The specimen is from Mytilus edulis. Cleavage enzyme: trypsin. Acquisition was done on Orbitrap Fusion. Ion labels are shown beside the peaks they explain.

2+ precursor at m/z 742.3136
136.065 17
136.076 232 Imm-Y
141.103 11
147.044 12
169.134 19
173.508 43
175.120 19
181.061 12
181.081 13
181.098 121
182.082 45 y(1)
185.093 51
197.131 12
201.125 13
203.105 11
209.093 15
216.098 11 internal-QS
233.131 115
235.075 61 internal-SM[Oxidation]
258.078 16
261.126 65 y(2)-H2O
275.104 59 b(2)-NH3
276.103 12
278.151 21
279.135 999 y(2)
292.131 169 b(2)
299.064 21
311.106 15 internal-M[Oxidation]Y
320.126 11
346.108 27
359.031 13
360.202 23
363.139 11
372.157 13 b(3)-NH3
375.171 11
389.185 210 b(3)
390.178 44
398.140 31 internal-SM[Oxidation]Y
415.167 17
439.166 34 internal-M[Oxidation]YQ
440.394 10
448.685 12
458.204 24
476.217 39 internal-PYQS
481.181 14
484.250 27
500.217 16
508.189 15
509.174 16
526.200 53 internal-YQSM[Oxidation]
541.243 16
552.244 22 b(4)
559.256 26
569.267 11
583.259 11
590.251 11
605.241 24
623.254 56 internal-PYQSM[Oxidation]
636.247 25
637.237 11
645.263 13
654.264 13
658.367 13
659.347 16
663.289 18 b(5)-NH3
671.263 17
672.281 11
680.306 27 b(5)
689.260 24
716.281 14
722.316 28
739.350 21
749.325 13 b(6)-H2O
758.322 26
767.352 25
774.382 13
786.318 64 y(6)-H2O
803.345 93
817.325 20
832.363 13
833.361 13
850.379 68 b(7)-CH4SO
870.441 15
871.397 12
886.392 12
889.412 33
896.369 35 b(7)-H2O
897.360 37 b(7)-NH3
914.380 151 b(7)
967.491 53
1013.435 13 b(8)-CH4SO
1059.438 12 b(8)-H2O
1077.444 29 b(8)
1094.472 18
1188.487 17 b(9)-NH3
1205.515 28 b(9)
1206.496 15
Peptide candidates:
- YQPYQSM[Oxidation]YQPY [0.99]
Molecular formula: C69H90N14O21S | Monoisotopic mass: 1482.6126 Da | Mass error: +0.1 ppm | Share of listed intensity explained: 64% | Bond coverage: 8 of 10 | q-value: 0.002 | Protein match: Uncharacterized protein (MEDL_7520, A0A8S3QCA1) | Measured neutral mass: 1482.613 Da | Residues whose order the peaks leave open: Y1-Q2, S6-M7